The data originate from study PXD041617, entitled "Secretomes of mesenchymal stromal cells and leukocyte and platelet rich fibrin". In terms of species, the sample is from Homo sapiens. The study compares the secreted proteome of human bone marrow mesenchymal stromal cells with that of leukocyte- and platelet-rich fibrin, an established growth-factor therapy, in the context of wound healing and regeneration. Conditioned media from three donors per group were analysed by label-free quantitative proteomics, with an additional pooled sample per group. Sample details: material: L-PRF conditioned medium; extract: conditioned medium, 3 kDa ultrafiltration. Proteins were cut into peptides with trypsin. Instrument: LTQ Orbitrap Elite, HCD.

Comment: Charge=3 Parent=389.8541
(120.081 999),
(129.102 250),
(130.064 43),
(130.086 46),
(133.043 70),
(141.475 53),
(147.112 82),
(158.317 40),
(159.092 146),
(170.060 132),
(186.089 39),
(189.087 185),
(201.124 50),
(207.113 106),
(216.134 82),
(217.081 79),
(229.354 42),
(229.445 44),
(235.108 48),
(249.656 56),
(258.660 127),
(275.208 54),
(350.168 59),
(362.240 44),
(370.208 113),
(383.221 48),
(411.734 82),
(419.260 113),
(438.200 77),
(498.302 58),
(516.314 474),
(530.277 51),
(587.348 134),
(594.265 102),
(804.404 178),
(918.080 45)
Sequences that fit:
#1 FSEGC[Carbamidomethyl]APGSKK (confidence 0.99)
Modifications: carbamidomethylation on C5
Calculated mass: 1166.5390 Da
Matched intensity: 76%
Bonds covered: 8 of 10
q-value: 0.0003
From protein: Serotransferrin (TF, P02787)
Position in protein: 499-509
Organism: Homo sapiens
Observed mass: 1166.540 Da
Cleavage: one end was not made by the enzyme
Residues whose order the peaks leave open: F1-S2, G4-C5
Annotation:
  120.081 immonium F
  129.102 y1-H2O+
  130.086 y1-NH3+
  133.043 immonium C(cam)
  147.112 y1+
  189.087 SE-CO internal
  207.113 a2+
  216.134 SK internal
  217.081 SE internal
  235.108 b2+
  249.656 y5-H2O++
  258.660 y5++
  275.208 y2+
  362.240 y3+
  370.208 PGSK internal
  419.260 y4+
  498.302 y5-H2O+
  516.314 y5+
  587.348 y6+
  804.404 y8+